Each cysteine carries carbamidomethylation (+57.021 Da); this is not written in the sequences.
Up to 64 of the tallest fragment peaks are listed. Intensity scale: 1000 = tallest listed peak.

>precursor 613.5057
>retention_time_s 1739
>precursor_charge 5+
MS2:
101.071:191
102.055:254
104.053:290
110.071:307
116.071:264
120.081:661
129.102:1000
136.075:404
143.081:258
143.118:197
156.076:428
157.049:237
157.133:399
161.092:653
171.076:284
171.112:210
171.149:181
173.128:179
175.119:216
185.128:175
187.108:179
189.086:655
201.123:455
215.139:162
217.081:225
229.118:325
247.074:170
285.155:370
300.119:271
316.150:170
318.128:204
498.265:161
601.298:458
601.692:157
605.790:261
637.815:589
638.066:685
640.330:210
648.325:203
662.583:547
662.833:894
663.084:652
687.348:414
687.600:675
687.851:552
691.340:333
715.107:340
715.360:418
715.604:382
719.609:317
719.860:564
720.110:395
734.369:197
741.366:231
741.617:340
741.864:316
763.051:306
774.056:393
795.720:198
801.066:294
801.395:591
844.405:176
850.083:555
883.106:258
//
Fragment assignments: 175.119 y1 | 648.325 y17+++ | 691.340 y18+++ | 763.051 y20+++ | 801.066 y21+++ | 850.083 y22+++ | 883.106 y23+++ | 189.086 b2 | 318.128 b3 | 734.369 y13-NH3++ | 171.076 b2-H2O | 300.119 b3-H2O | 161.092 a2 | 316.150 int(SEV) | 101.071 Q immonium | 102.055 E immonium | 120.081 F immonium | 801.395 y21+++ isotope
Best hit: TSEVVFNSKEQGSWGREERGPGVPFQR
How sure: 90%
Theoretical neutral mass: 3062.4958 Da; Share of listed intensity explained: 27%; Cleavages seen: 9 of 26; Protein: Galectin-7 (LGALS7, P47929); Species: Homo sapiens; Measured neutral mass: 3062.492 Da

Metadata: The sample comes from Homo sapiens. Note that fragmentation was by HCD.